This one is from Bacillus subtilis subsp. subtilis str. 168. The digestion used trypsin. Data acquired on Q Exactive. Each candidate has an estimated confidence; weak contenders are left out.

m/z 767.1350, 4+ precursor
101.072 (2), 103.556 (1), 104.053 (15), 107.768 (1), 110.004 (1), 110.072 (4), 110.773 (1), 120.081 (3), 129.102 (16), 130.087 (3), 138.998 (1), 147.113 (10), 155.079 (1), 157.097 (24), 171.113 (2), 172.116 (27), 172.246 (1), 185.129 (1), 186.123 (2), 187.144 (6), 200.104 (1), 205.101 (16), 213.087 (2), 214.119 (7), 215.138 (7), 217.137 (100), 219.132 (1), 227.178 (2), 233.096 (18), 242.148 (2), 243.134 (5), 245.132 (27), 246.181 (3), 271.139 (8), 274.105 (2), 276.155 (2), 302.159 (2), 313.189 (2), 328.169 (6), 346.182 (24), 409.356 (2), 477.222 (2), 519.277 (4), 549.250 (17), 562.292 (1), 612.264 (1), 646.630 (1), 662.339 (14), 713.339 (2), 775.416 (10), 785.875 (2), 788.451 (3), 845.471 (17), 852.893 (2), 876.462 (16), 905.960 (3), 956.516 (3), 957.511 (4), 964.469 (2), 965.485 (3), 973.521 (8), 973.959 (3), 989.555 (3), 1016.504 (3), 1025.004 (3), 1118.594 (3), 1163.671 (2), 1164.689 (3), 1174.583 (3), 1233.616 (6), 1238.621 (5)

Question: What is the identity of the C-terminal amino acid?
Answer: K (lysine).

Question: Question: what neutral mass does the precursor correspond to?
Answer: Neutral mass: 3064.511 Da; formula: (m/z − 1.00728) × 4.

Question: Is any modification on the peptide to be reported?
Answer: No, none to report.

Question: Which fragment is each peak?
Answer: 104.05 [imm. M]; 110.07 [imm. H]; 129.10 [y(1)-18]; 130.09 [y(1)-17]; 147.11 [y(1)]; 185.13 [internal AL]; 187.14 [internal IT-28]; 205.10 [internal TM-28]; 215.14 [internal IT]; 217.14 [a(2)]; 227.18 [internal LI]; 233.10 [internal TM]; 243.13 [internal LE]; 245.13 [b(2)]; 274.11 [internal SDA]; 276.16 [y(2)]; 328.17 [b(3)-18]; 346.18 [b(3)]; 477.22 [b(4)]; 549.25 [y(5)]; 662.34 [y(6)]; 775.42 [y(7)]; 876.46 [y(8)]; 905.96 [y(16)^2+]; 965.49 [y(17)-18^2+]; 989.56 [y(9)]; 1016.50 [y(18)-17^2+]; 1025.00 [y(18)^2+]; 1118.59 [y(10)]; 1233.62 [y(11)]; 1238.62 [y(22)^2+]

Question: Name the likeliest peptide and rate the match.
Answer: MITMLENALTHPEHTIDELTLISDAEK
Conf.: 0.99